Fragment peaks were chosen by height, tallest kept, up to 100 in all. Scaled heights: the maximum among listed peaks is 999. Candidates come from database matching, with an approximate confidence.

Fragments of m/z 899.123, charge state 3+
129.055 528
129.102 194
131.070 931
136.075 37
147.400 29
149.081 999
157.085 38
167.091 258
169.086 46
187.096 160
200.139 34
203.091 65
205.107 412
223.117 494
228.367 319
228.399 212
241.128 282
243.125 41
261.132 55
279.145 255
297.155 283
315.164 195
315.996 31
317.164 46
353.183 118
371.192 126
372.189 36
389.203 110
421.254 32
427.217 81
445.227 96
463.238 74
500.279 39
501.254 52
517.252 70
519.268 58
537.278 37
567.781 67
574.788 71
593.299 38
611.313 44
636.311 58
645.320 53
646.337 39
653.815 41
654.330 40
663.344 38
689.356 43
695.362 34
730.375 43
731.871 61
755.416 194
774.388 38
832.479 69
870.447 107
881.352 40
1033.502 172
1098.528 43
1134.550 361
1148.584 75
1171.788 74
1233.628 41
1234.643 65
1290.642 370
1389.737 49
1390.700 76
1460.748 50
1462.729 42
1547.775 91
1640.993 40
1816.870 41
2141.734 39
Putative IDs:
#1 GDAKKYSQGNVSAVGVTYDGHTALTR | 90%
PTMs: none
Elemental formula: C115H183N35O40
Measured neutral mass: 2694.347 Da
Order taken from the database: G1-K4, S7-V11, G20-R26
Fragment assignments:
ion	m/z
y7	755.416
y8	870.447
y9	1033.502
y9++	517.252
y10	1134.550
y10++	567.781
y11	1233.628
y12	1290.642
y13	1389.737
y13++	695.362
y14	1460.748
y15	1547.775
y15++	774.388
y21++	1098.528
b4	372.189
b5	500.279
b6	663.344
b11	1148.584
b11++	574.788
b13++	653.815
b15	1462.729
b15++	731.871
y8-NH3++	427.217
b13-NH3++	645.320
DAK internal	315.164
Y immonium	136.075

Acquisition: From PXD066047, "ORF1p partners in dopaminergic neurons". Experimental condition: material: differentiated dopaminergic neurons. Peptides were produced with trypsin as the protease. Acquisition details: instrument Orbitrap Exploris 480, fragmentation HCD.